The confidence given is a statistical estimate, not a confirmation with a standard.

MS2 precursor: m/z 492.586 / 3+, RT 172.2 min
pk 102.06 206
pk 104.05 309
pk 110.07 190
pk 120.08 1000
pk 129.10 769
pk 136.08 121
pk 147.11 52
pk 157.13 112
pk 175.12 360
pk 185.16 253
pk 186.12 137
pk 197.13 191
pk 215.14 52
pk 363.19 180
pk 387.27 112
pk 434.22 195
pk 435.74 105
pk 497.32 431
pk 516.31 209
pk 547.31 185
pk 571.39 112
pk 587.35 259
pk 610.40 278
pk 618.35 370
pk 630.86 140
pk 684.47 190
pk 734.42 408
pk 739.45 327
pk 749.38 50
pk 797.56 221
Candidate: EIDALGGAMALATDK
Confidence: 90%
Theoretical neutral mass: 1474.7337 Da | From protein: tRNA uridine 5-carboxymethylaminomethyl modification enzyme MnmG (mnmG, Q88RW8) | Residues: 63-77 | Neutral mass: 1474.736 Da | Stretches of unproven order: E1-A8, T13-D14
Ions assigned: a1 = 102.06; Imm-M = 104.05; y1-H2O = 129.10; y1 = 147.11; a2 = 215.14; y3 = 363.19; y4 = 434.22; y5 = 547.31; y6 = 618.35; y7 = 749.38

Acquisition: The sample analysed here came from Pseudomonas putida KT2440. Recorded for this sample: strain: PaW85 (KT2440 isogenic); material: whole cells; genotype: wild type; medium: M9 glucose + casamino acids; time: mid-log phase. Protease for the digest: trypsin. Mass spectrometer: LTQ Orbitrap XL.